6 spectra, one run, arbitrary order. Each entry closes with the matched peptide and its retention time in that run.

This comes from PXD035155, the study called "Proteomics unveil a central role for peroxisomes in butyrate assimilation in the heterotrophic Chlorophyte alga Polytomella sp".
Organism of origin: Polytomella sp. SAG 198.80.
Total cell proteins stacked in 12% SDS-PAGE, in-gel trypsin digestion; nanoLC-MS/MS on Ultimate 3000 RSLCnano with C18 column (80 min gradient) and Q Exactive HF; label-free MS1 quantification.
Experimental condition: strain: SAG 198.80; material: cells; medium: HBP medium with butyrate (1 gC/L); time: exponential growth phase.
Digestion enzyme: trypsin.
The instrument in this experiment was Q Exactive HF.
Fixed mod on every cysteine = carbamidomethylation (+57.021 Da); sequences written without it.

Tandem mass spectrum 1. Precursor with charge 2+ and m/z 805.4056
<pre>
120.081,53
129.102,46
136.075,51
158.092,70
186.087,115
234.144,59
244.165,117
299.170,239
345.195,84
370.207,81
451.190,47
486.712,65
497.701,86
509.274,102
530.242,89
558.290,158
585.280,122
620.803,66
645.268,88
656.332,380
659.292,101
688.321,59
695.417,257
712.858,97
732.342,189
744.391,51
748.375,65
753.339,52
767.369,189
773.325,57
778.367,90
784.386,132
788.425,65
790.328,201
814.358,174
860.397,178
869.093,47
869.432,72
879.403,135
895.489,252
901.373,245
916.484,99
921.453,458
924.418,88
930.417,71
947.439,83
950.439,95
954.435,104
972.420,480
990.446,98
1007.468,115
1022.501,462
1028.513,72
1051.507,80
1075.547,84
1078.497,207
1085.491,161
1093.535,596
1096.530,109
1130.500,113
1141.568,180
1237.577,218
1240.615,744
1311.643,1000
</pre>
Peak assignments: y2 at 234.14; y4 at 509.27; y5 at 656.33; y6 at 784.39; y7 at 921.45; y8 at 1022.50; y9 at 1093.54; y10 at 1240.62; y10^2 at 620.80; y11 at 1311.64; y12^2 at 712.86; y13^2 at 748.38; b2 at 186.09; b3 at 299.17; b4 at 370.21; y1-H2O at 129.10; y6-NH3 at 767.37; y9-H2O at 1075.55; a2 at 158.09; imm(F) at 120.08
Ranking:
  NALAFATHQFFQSK	high
Retention time: 36.1 min

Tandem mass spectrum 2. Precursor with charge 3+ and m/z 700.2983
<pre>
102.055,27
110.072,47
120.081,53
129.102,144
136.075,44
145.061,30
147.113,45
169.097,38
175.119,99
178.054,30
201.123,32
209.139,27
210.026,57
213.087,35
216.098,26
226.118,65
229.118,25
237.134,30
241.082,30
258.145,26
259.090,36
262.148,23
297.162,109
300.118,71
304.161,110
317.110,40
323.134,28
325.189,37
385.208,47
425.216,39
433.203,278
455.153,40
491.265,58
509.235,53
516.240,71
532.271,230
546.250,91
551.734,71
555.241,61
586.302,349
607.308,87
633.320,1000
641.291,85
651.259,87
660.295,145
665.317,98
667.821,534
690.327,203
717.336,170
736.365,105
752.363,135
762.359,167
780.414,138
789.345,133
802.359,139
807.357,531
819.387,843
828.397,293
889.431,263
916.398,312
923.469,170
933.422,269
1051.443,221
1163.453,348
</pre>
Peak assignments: y1 at 175.12; y2 at 304.16; y3 at 433.20; y4 at 532.27; y5 at 633.32; y6 at 762.36; y7 at 819.39; y8 at 933.42; b2 at 145.06; b4 at 317.11; b6 at 546.25; b8 at 660.30; b9 at 807.36; b11 at 1051.44; y7-NH3 at 802.36; y8-NH3 at 916.40; b9-H2O at 789.35; internal TV at 201.12; internal TGG at 216.10; internal VE at 229.12; internal EE-H2O at 241.08; internal EE at 259.09; imm(E) at 102.06; imm(F) at 120.08
Ranking:
  SGGDKTGGFEDDNGETVEER	high
Retention time: 11.5 min

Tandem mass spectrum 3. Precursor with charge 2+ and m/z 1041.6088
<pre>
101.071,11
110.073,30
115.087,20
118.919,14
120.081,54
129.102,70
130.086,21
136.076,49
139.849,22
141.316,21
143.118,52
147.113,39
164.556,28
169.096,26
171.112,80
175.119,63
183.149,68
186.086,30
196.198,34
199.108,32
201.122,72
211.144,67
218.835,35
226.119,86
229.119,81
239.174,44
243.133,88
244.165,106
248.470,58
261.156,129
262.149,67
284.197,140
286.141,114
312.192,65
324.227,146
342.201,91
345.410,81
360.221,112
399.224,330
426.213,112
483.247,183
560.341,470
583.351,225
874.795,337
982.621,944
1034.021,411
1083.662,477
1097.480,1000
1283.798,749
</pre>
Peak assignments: y1 at 147.11; y2 at 261.16; y3 at 360.22; y5 at 560.34; y9 at 982.62; y12 at 1283.80; b2 at 171.11; b3 at 284.20; b4 at 399.22; y1-H2O at 129.10; y1-NH3 at 130.09; a2 at 143.12; internal PI-CO at 183.15; internal TP at 199.11; internal SL at 201.12; internal PI at 211.14; internal LD at 229.12; internal LE at 243.13; internal LTP at 312.19; internal PIL at 324.23; internal LLD at 342.20
Ranking:
  GLLDLEGTSLTPILVSLVNK	high
Retention time: 65.5 min

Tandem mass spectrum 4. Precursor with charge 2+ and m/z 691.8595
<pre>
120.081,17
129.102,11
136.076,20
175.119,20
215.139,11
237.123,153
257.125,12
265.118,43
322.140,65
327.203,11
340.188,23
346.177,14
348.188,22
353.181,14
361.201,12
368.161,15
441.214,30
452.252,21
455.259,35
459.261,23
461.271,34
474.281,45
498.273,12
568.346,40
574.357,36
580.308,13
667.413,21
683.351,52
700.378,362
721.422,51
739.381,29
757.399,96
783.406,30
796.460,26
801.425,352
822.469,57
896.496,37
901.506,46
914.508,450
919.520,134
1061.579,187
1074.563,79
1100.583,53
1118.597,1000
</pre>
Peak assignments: y1 at 175.12; y2 at 361.20; y3 at 474.28; y5 at 700.38; y6 at 801.43; y7 at 914.51; y8 at 1061.58; y9 at 1118.60; b2 at 265.12; b3 at 322.14; y7-H2O at 896.50; y9-H2O at 1100.58; a2 at 237.12; internal LT at 215.14; internal PEL at 340.19; internal YGF at 368.16; internal FLTP at 459.26; imm(F) at 120.08; imm(Y) at 136.08
Ranking:
  TYGFLTPELWR	high
Retention time: 50.8 min

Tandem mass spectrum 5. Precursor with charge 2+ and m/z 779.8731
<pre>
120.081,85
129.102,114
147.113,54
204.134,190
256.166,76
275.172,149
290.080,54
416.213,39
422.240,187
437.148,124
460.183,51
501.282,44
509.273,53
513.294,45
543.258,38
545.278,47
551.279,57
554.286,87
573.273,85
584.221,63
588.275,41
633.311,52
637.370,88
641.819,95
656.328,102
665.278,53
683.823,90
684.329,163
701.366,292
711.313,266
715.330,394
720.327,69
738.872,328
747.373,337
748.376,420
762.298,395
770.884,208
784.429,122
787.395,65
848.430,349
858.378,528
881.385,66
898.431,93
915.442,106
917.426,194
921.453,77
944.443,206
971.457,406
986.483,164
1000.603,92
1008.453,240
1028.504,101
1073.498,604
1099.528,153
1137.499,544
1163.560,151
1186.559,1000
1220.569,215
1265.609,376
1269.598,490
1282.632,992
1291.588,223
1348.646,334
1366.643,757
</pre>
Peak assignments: y1 at 147.11; y2 at 204.13; y3 at 275.17; y4 at 422.24; y5 at 551.28; y6 at 711.31; y7 at 858.38; y8 at 971.46; y9 at 1099.53; y10 at 1186.56; b5 at 588.28; b6 at 701.37; b7 at 848.43; b8 at 1008.45; b9 at 1137.50; y1-H2O at 129.10; y11-CH4SO at 1269.60; y12-CH4SO at 1366.64; b6-CH4SO at 637.37; b6-NH3 at 684.33; b7-NH3^2 at 416.21; b10-CH4SO at 1220.57; internal FCE at 437.15; internal PM(ox)SQ at 460.18; internal PM(ox)SQI at 573.27; internal FCEF at 584.22; imm(F) at 120.08
Ranking:
  KPM(ox)SQIFCEFAGK	high
Retention time: 23.0 min

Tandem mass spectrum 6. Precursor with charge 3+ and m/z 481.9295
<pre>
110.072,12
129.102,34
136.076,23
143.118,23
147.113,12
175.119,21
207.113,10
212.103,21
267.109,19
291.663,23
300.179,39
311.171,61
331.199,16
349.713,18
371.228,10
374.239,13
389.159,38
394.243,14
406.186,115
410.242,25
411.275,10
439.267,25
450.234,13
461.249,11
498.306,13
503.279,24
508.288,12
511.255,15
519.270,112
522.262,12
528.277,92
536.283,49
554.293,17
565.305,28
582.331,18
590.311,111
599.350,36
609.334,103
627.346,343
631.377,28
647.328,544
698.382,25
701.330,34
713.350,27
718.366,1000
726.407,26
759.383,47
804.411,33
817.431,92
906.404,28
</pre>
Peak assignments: y1 at 175.12; y3 at 406.19; y4 at 519.27; y5 at 590.31; y6 at 647.33; y7 at 718.37; y8 at 817.43; b5 at 528.28; b6 at 627.35; b7 at 726.41; y3-NH3 at 389.16; b5-NH3 at 511.26; b6-H2O at 609.33; a6 at 599.35; internal PN at 212.10; internal PNV at 311.17; internal PNVV at 410.24; internal KPNV at 439.27
Ranking:
  TSKPNVVAGAICAR	high
Retention time: 13.0 min